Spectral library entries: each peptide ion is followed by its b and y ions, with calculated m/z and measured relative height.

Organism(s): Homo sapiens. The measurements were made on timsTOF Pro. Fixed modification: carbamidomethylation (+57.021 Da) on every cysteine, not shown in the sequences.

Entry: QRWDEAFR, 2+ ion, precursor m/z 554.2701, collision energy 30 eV
"285.167","2330" = b2
"322.187","2961" = y2
"393.224","7852" = y3
"471.246","872" = b3
"522.267","8931" = y4
"586.273","10000" = b4
"637.294","7622" = y5
"715.316","6167" = b5
"786.353","7607" = b6
"823.373","9292" = y6
"933.421","1744" = b7
"979.474","602" = y7

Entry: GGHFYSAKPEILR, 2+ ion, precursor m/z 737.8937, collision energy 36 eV
"252.109","5703" = b3
"288.203","1064" = y2
"399.178","5601" = b4
"401.287","3071" = y3
"530.330","1405" = y4
"562.241","5303" = b5
"627.382","10000" = y5
"649.273","2390" = b6
"720.310","2913" = b7
"755.477","3013" = y6
"826.515","3313" = y7
"848.405","1847" = b8
"913.547","5342" = y8
"945.458","1727" = b9
"1074.500","923" = b10
"1076.610","5020" = y9
"1187.584","522" = b11
"1223.678","1345" = y10
"1300.668","241" = b12

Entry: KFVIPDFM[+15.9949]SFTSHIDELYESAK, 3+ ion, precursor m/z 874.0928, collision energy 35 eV
"305.182","8442" = y3
"375.239","6240" = b3
"434.225","7246" = y4
"488.323","10000" = b4
"534.266","4312" = y9++
"602.796","7983" = y10++
"614.807","8071" = b10++
"665.331","4404" = b11++
"700.403","6514" = b6
"708.847","4678" = b12++
"710.372","2661" = y6
"777.376","8716" = b13++
"813.886","917" = y14++
"839.415","4771" = y7
"847.471","5596" = b7
"954.441","4587" = y8
"955.953","6699" = b16++
"960.938","4312" = y16++
"994.507","2018" = b8
"1012.495","3579" = b17++
"1018.451","4771" = y17++
"1066.978","8442" = y18++
"1067.526","8164" = y9
"1094.027","3579" = b18++
"1123.520","5781" = y19++
"1158.548","4404" = b19++
"1173.054","4221" = y20++
"1202.064","4404" = b20++
"1237.583","6055" = b21++
"1246.588","6147" = y21++

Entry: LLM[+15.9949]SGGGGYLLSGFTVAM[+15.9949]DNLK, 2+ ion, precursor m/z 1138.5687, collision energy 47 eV
"374.211","5195" = b3
"374.240","5293" = y3
"461.243","4314" = b4
"489.267","4902" = y4
"518.264","7158" = b5
"575.286","4412" = b6
"632.307","5000" = b7
"636.302","10000" = y5
"689.329","3040" = b8
"707.339","4805" = y6
"806.408","1078" = y7
"852.392","4902" = b9
"907.455","8530" = y8
"965.476","3333" = b10
"1054.524","1177" = y9
"1078.560","2354" = b11
"1111.545","6079" = y10
"1165.592","3530" = b12
"1198.577","6567" = y11
"1311.661","4119" = y12
"1424.745","1078" = y13

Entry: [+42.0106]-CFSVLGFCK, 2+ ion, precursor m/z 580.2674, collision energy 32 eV
"307.143","10000" = y2
"350.117","4529" = b2
"437.149","7310" = b3
"454.212","2500" = y3
"511.233","7168" = y4
"536.217","1226" = b4
"624.317","6841" = y5
"649.301","3774" = b5
"706.323","991" = b6
"723.386","5474" = y6
"810.418","5566" = y7
"957.486","1981" = y8